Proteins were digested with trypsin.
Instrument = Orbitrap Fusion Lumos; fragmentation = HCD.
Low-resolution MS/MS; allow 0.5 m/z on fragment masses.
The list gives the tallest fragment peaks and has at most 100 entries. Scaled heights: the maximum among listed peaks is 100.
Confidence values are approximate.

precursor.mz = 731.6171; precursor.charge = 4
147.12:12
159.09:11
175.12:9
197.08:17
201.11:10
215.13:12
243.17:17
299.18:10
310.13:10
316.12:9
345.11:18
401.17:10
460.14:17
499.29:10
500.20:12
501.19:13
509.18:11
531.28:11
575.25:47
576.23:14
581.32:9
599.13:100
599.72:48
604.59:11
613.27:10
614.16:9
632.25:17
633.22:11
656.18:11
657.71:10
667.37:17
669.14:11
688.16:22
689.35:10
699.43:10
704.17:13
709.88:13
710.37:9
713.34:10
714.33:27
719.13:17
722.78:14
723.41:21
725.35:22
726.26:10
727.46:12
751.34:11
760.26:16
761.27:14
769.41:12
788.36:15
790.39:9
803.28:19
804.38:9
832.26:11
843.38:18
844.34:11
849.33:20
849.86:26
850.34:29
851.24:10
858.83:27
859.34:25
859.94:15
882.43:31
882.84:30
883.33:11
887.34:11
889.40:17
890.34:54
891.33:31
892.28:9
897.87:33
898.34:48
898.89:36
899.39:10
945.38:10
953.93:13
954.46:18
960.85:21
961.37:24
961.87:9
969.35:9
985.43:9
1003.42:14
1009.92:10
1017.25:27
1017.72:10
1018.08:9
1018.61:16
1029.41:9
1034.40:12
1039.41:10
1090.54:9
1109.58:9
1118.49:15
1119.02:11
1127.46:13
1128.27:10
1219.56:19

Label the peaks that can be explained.
175.12 y1 +R, 345.11 y3 +AV, 460.14 y4 +D, 575.25 y5 +D, 688.16 y6 +I, 803.28 y7 +D, 890.34 y8 +S, 1003.42 y9 +I, 751.34 y13^2, 858.83 y15^2 +SQ, 953.93 y16^2 +W[Trp->Kynurenin], 299.18 b3 +KGI, 499.29 b5 +SL, 613.27 b6 +N, 760.26 b7 +M[Oxidation], 889.40 b8 +E, 509.18 b9^2 +Q, 832.26 b14^2, 960.85 b16^2 +EQ, 1118.49 b19^2 +ISD, 985.43 y9-H2O, 1017.72 b17^2 or y17^2, 576.23 y5 isotope, 689.35 y6 isotope, 804.38 y7 isotope, 891.33 y8 isotope

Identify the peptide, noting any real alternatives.
KGISLNM[Oxidation]EQW[Trp->Kynurenin]SQLKEQISDIDDAVR
Confidence: very likely